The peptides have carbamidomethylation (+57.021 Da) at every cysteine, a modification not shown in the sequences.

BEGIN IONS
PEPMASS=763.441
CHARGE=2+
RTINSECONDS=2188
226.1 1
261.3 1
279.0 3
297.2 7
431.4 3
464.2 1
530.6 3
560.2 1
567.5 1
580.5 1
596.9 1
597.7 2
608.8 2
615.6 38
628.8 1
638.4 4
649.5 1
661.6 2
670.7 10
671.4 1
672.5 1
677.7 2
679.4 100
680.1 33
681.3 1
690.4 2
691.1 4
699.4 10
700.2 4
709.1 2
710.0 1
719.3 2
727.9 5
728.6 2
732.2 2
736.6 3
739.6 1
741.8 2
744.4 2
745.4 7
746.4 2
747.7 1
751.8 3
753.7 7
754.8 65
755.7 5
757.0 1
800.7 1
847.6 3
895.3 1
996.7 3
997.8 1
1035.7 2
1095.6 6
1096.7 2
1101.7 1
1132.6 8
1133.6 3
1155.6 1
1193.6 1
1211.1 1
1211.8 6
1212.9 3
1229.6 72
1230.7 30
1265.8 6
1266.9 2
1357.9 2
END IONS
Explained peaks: b3 (297.2), y4 (431.4), y12^2+ (615.6), y13-18^2+ (670.7), b7 (679.4), b8 (736.6), p-18^2+ (754.8), y8 (847.6), b10 (996.7), b10 M+1 (997.8), b11 (1095.6), b11 M+1 (1096.7), y11 (1132.6), y11 M+1 (1133.6), y12-18 (1211.8), y12-18 M+1 (1212.9), y12 (1229.6), y12 M+1 (1230.7), b13 (1265.8), b13 M+1 (1266.9), y13 (1357.9)
Rank 1: APKPPSTGLFVGLNK
Estimated confidence: 0.99
Chemical formula: C71H116N18O19 | Intensity explained: 73% | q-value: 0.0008 | Measured neutral mass: 1524.867 Da | Order not shown by the fragments: A1-P2, P5-T7, L9-F10, G12-L13, N14-K15

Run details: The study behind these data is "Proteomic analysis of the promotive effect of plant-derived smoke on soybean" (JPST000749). Recorded for this sample: organism: Glycine max (soybean). The proteins were cleaved with trypsin. These spectra were measured on LTQ Orbitrap. Fragments were measured at unit resolution, so match them within 0.5 m/z.